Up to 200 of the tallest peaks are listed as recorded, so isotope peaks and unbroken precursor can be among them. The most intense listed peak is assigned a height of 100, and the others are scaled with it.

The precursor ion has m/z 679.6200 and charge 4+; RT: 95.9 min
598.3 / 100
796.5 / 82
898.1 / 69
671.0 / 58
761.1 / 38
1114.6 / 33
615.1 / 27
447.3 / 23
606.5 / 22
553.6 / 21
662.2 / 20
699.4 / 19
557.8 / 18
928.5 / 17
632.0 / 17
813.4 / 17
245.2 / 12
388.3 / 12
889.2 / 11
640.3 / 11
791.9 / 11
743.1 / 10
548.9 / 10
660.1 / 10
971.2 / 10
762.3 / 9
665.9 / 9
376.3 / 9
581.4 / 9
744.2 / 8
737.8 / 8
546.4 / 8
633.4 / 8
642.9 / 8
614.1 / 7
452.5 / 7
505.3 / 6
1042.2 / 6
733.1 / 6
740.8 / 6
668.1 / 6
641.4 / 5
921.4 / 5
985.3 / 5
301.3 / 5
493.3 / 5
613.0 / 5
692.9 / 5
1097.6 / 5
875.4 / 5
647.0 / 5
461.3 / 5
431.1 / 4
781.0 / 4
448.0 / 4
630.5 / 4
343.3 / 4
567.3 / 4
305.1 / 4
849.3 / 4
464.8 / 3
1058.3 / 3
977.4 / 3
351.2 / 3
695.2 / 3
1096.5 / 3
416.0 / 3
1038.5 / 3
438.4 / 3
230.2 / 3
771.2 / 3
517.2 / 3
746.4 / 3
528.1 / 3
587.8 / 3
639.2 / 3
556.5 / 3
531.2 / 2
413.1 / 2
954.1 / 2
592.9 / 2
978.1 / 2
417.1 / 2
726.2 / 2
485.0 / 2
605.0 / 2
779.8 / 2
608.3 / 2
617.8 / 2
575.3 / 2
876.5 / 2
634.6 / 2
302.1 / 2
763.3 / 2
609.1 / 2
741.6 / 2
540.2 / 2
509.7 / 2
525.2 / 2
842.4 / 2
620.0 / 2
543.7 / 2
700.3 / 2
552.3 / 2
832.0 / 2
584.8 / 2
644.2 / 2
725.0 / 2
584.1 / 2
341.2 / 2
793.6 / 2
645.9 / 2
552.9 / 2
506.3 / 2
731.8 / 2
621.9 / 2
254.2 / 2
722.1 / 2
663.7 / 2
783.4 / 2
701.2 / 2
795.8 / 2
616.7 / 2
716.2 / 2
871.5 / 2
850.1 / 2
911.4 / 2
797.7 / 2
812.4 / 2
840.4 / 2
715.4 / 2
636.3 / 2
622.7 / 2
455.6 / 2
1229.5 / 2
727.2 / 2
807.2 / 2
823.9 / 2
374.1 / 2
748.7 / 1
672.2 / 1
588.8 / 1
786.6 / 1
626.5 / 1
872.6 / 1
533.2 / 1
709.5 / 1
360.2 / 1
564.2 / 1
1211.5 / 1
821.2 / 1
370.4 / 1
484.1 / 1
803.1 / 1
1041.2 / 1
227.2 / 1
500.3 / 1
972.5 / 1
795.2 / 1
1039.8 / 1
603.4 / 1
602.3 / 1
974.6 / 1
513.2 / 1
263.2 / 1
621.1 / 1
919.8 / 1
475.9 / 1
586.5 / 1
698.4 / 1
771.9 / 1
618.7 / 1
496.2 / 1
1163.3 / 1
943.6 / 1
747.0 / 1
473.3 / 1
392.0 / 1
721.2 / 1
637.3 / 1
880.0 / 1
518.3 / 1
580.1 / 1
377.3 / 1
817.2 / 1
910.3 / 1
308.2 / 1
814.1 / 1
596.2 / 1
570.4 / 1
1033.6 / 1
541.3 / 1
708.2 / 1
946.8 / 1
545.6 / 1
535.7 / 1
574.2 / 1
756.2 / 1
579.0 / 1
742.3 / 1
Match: [TMT6plex]-LPISDS[Dehydrated]PPDTQEIHVIEQEK[TMT6plex] [low]; [TMT6plex]-LPISD[Dehydrated]SPPDTQEIHVIEQEK[TMT6plex] [very low]; [TMT6plex]-LPIS[Dehydrated]DSPPDTQEIHVIEQEK[TMT6plex] [very low]
The fragments leave the site open.
Protein's organism: Homo sapiens
Interpreted peaks for the leading candidate: b1+ at 343.3 | y1+ at 376.3 | y1+ M+1 at 377.3 | y2+ at 505.3 | y2+ M+1 at 506.3 | b3+ at 553.6 | y3+ at 633.4 | y3+ M+1 at 634.6 | b4+ at 640.3 | b4+ M+1 at 641.4 | y11++ or y19+++ at 791.9 | a6+ at 796.5 | y5+ at 875.4 | y5+ M+1 at 876.5 | y13-H2O++ at 889.2 | y13++ at 898.1 | y16++ at 1038.5

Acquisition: The sample derives from Homo sapiens. Experimental condition: strain: HEK293T; material: cells; extract: phosphopeptide enrichment (Fe-NTA); fraction: 5. The protein sample was treated with trypsin for digestion. Peptides were fragmented with CID and the spectra were recorded on Orbitrap Fusion Lumos. MS2 resolution: low (0.5 m/z tolerance).